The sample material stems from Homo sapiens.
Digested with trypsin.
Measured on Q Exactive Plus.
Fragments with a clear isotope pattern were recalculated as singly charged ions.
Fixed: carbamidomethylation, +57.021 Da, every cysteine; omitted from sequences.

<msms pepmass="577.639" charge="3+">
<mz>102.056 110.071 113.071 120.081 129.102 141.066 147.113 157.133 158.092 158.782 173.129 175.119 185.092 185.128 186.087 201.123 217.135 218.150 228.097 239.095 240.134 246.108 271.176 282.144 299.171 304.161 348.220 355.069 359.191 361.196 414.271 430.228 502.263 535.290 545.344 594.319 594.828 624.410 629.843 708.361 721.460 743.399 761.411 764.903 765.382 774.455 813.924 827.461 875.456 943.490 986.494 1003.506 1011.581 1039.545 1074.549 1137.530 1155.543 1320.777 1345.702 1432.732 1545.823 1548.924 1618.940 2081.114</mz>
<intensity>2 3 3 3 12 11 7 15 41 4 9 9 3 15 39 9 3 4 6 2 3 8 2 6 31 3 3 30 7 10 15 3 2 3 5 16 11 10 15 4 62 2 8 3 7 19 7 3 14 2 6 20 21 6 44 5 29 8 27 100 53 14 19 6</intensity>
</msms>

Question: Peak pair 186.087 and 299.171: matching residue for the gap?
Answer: Gap: 113.084 | Match: leucine or isoleucine (L/I) | Residue mass: 113.084

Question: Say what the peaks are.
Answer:
ion	m/z
y1	175.119
y2	304.161
y4	545.344
y6	761.411
y7	875.456
y8	1003.506
y8 2+	502.263
y9	1074.549
y10 2+	594.319
y11 2+	629.843
y12	1345.702
y13	1432.732
y14	1545.823
b2	186.087
b3	299.171
y6-H2O	743.399
y8-NH3	986.494
y13-NH3 2+	708.361
y14-NH3 2+	764.903
b3-NH3	282.144
a2	158.092
a3	271.176
AL-CO internal	157.133
LS-CO internal	173.129
AL internal	185.128
LS internal	201.123
SSA-H2O internal	228.097
SSA internal	246.108
ALSS internal	359.191
imm E	102.056

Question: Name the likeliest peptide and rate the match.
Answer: NALSSALAQNTDLKER
Assignment confidence: 0.99

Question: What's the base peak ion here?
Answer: The signal at m/z 1432.732 corresponds to y13, namely the last 13 residues (SSALAQNTDLKER), charge 1+.

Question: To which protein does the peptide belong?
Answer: Oxysterol-binding protein-related protein 3 (OSBPL3, Q9H4L5), residues 382 to 397.

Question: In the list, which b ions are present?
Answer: b2 and b3.